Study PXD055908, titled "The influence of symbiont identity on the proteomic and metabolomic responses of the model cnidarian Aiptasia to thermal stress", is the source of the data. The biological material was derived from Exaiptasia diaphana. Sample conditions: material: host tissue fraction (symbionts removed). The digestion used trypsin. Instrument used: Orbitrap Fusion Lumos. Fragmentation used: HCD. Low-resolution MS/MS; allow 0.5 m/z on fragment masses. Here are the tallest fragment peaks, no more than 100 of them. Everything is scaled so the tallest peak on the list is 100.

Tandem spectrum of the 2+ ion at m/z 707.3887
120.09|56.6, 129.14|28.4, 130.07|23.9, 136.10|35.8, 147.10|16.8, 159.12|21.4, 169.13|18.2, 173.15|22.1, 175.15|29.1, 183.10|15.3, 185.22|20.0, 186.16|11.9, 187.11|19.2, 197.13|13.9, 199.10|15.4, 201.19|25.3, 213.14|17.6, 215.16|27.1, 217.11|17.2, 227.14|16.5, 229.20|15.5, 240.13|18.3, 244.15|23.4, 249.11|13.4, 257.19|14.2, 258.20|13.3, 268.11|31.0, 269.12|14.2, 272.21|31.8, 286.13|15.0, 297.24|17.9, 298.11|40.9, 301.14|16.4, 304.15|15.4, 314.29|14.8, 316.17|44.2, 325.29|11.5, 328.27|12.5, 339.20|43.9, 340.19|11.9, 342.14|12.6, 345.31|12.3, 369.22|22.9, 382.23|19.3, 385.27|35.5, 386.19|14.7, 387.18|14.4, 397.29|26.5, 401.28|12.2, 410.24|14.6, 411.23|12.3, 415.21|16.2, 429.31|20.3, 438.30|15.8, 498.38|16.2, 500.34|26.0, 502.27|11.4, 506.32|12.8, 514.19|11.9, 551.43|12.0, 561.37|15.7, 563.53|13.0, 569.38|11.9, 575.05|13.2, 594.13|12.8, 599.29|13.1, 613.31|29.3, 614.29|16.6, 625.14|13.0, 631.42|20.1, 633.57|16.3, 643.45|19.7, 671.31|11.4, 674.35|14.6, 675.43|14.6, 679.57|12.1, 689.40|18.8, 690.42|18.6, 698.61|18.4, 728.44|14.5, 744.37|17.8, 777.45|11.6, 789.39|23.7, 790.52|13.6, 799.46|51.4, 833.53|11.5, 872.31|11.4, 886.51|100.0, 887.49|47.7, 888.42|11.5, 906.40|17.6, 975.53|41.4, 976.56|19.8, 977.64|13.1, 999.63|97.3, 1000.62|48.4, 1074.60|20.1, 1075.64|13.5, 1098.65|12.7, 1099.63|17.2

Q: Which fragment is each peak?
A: immonium W 159.12, y1 175.15, a2 187.11, b2-H2O 197.13, b2 215.16, y2 272.21, b3-H2O 298.11, b3 316.17, y3 385.27, b4-H2O 397.29, b4 415.21, y4 or a5 500.34, y5 613.31, parent-H2O++ 698.61, y6 799.46, y7 886.51, y7 iso1 887.49, y8 999.63, y8 iso1 1000.62, y9 1098.65

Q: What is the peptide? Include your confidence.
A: VDTVLSWLDLPR
Confidence: confident, 99%

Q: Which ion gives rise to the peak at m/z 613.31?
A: The peak at m/z 613.31 belongs to y5, i.e. the last 5 residues (LDLPR), charge 1+.